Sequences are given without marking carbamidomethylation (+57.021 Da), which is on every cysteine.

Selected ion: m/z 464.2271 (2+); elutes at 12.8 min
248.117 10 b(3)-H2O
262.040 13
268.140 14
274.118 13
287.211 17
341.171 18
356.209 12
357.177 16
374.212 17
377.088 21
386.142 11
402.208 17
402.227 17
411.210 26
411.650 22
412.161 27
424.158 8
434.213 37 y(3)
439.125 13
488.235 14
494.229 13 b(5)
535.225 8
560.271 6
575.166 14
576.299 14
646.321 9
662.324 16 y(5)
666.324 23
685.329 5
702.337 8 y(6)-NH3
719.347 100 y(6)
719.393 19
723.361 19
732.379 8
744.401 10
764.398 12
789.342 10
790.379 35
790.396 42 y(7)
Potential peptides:
1. HAGLDMQR	very strong, 99%
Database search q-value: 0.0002
Neutral mass: 926.440 Da
Residues whose order the peaks leave open: L4-D5, M6-R8

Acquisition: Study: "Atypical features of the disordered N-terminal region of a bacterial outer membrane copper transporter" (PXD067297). The origin of the sample is Caulobacter vibrioides NA1000. Experimental condition: strain: NA1000; medium: PYE. Digestion protease: trypsin. The mass spectrometer was timsTOF Pro.